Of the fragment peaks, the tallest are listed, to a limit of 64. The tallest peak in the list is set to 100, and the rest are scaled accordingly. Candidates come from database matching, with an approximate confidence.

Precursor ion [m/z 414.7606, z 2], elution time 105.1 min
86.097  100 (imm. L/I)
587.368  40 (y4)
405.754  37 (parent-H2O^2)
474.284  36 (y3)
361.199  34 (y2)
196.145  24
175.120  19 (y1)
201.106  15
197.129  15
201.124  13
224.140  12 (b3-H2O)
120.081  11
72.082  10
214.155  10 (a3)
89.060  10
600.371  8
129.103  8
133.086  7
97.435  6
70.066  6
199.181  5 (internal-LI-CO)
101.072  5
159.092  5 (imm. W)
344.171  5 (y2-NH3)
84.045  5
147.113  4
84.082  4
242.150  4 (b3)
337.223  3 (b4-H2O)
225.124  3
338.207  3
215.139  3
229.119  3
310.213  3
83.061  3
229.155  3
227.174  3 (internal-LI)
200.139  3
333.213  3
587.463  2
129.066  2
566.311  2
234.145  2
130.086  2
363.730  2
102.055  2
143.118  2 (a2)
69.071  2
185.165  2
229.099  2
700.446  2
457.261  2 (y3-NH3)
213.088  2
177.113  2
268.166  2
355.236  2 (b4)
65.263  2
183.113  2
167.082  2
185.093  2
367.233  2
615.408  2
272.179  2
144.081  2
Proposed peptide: GLALIWR
How sure: 85%
Could also be: something unlisted 15%
PTMs: none
Molecular formula: C40H65N11O8
Monoisotopic mass: 827.5018 Da
Share of listed intensity explained: 59%
Backbone bonds with an ion: 4 of 6
Protein match: Structure-specific endonuclease subunit EME1 (Eme1, Q8BJW7)
Protein's organism: Mus musculus
Residues the ladder does not order: G1-A3

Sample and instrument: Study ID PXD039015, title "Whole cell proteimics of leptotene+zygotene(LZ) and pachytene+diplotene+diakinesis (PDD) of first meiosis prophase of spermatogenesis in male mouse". The sample comes from Mus musculus. Protease: trypsin. The peptide ions were fragmented by HCD; the mass spectrometer was Q Exactive Plus.